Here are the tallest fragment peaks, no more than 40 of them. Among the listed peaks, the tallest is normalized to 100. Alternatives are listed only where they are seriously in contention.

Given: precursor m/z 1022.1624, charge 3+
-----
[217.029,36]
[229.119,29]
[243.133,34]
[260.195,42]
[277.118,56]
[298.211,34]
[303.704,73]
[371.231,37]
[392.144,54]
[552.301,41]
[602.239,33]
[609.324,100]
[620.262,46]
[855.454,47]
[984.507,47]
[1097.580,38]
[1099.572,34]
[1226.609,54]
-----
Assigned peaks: y2 +LK = 260.195, y4 +YE = 552.301, y5 +G = 609.324, y7 +FV = 855.454, y8 +E = 984.507, y9 +L = 1097.580, y10 +E = 1226.609, b2 +EV = 229.119, b5 +FED = 620.262, y3-18 = 371.231, b5-18 = 602.239, internal EL = 243.133, internal FE = 277.118, internal FED = 392.144
Candidate: EVFEDVLPISNFTDTMELEFVGYELK (highly likely, 90%)
Chemical formula: C141H210N28O46S
Error: -0.7 ppm
Intensity explained: 79%
Bonds covered: 9 of 25
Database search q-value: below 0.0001
Protein: DNA-directed RNA polymerase subunit beta (rpoB, Q8DS46)
Location: 47-72
Organism: Streptococcus mutans
Measured neutral mass: 3063.465 Da

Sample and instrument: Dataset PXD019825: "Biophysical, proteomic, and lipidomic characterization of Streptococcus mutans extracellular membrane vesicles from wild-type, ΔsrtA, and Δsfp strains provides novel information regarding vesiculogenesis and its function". Sample: Streptococcus mutans serotype C. Conditions of this sample: material: cytoplasmic membrane; medium: Terleckyj defined medium; genotype: sfp deletion. The protease here was trypsin. Instrument = Q Exactive HF.